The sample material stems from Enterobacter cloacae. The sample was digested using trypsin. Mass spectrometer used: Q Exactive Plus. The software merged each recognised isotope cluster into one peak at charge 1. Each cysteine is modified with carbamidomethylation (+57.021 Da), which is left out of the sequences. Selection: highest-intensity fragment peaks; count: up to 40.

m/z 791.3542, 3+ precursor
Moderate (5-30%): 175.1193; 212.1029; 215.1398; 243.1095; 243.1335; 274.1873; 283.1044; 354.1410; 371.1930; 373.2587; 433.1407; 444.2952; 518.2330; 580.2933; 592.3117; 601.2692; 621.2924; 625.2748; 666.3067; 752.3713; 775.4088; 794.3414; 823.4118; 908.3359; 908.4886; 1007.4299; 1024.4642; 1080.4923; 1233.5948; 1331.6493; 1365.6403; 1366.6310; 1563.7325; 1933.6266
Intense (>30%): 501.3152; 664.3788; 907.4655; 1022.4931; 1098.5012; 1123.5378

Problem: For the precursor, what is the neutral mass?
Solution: With 1.00728 as the proton mass, (m/z − 1.00728) × 3 = 2371.041 Da.

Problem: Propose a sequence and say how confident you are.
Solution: IEQM[Oxidation]TCEVNQTDDQYGAVVR
Reliability: almost certain

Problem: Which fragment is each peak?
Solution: 175.1193 [y1], 215.1398 [a2], 243.1095 [int(NQ)], 243.1335 [b2], 274.1873 [y2], 371.1930 [b3], 373.2587 [y3], 444.2952 [y4], 501.3152 [y5], 518.2330 [b4], 601.2692 [b5-H2O], 664.3788 [y6], 775.4088 [y7-NH3], 907.4655 [y8], 1007.4299 [b8], 1022.4931 [y9], 1123.5378 [y10], 1233.5948 [y11-H2O], 1365.6403 [y12]

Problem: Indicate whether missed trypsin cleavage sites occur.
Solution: Zero missed sites.